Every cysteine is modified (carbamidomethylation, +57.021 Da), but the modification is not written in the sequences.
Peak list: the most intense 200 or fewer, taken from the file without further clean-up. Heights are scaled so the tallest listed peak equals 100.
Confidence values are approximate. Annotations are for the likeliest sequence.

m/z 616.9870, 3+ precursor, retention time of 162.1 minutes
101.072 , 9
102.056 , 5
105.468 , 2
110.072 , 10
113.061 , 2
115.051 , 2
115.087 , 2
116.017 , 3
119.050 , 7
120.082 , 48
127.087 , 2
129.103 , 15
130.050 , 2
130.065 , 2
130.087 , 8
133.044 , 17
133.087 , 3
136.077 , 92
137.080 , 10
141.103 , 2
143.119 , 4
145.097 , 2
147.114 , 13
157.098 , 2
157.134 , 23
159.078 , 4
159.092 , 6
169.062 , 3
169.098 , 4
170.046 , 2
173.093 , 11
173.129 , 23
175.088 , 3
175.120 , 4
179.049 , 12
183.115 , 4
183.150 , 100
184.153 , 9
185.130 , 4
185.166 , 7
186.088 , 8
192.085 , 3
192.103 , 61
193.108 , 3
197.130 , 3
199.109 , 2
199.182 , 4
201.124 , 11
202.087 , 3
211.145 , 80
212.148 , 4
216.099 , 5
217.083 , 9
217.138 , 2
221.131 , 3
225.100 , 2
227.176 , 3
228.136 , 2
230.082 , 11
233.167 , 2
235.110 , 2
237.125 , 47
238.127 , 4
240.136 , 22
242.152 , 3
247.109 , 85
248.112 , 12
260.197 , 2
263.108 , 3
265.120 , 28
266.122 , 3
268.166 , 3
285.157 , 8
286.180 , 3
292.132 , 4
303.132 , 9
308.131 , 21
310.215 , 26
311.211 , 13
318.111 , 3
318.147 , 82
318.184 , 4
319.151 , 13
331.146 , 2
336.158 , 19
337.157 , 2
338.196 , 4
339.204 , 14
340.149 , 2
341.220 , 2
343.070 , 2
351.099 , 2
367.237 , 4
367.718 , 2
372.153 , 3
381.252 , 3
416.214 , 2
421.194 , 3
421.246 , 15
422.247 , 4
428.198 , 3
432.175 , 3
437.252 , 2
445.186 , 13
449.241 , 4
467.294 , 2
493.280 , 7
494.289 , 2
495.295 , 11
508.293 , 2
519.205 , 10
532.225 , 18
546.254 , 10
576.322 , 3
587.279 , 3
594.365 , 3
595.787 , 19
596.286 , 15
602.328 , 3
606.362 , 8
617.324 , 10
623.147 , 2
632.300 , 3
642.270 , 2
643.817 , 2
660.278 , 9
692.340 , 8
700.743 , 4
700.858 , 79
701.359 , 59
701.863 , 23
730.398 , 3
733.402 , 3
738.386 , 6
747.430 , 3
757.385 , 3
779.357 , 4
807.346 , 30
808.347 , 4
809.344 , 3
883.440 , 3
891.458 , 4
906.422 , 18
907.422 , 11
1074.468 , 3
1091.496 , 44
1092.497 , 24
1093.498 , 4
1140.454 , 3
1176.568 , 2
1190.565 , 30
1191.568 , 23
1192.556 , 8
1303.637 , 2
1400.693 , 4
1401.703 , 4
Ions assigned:
y1 +K	147.114
y5	660.278
y6 +F	807.346
y7 +V	906.422
y9 +GQ	1091.496
y9(2+)	546.254
y10 +V	1190.565
y10(2+)	595.787
y11 +I	1303.637
y12 +P	1400.693
y12(2+)	700.858
y13(2+) +I	757.385
b2 +YT	265.120
b3 +A	336.158
b4 +I	449.241
y1-H2O	129.103
y1-NH3	130.087
y5-H2O	642.270
y9-NH3	1074.468
y10-NH3(2+)	587.279
y11-NH3(2+)	643.817
y12-NH3(2+)	692.340
b2-H2O	247.109
b3-H2O	318.147
a2	237.125
a4	421.246
int(TA-CO)	145.097
int(VG)	157.098
int(AI-CO)	157.134
int(TA)	173.093
int(IP-CO)	183.150
int(AI)	185.130
int(GQ)	186.088
int(IP)	211.145
int(Q(deam)S)	217.083
int(SH)	225.100
int(QV)	228.136
int(VGQ)	285.157
int(PIV)	310.215
int(PIVG)	367.237
int(PIVGQ)	495.295
int(PIVGQV)	594.365
imm(Q)	101.072
imm(H)	110.072
imm(F)	120.082
imm(C(cam))	133.044
imm(Y)	136.077
imm(Y) iso1	137.080
int(IP-CO) iso1	184.153
int(IP) iso1	212.148
a2 iso1	238.127
b2-H2O iso1	248.112
b2 iso1	266.122
b3-H2O iso1	319.151
a4 iso1	422.247
y10(2+) iso1	596.286
y12(2+) iso1	701.359
y12(2+) iso2	701.863
y6 iso1	808.347
y6 iso2	809.344
y7 iso1	907.422
y9 iso1	1092.497
y9 iso2	1093.498
y10 iso1	1191.568
y12 iso1	1401.703
Candidate peptides:
#1 YTAIPIVGQVFQ(deam)SHCK (near certain, 99%)
Mods: deamidation on Q12
Explained intensity: 72%
Bonds covered: 10 of 15
Source protein: Microsomal triglyceride transfer protein large subunit (MTTP, P55157)

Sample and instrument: The sample analysed here came from Homo sapiens. Experimental condition: method: Q Exactive, LC-MS/MS. The peptides come from proteins digested with trypsin. How were the ions fragmented? By HCD.